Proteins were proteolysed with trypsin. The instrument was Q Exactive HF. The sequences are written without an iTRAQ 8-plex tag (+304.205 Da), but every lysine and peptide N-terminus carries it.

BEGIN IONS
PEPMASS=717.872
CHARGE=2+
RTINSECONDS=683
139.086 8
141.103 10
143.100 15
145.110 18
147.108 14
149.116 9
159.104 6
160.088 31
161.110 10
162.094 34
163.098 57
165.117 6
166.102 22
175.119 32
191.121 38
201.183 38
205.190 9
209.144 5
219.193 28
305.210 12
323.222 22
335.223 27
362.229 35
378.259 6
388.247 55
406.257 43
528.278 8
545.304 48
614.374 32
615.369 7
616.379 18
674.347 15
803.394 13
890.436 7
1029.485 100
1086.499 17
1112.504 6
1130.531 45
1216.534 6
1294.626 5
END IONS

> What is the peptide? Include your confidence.
- TPEEEPSSVR [0.99]

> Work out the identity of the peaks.
175.12: y1
305.21: tag ion
406.26: b1
528.28: y5-NH3
545.30: y5
674.35: y6
803.39: y7
890.44: b5
1029.49: y9

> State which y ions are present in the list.
y1, y5, y6, y7 and y9.

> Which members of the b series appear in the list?
b1 and b5.

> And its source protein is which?
Membrane magnesium transporter (A0A3Q1F4A1), residues 103 to 112.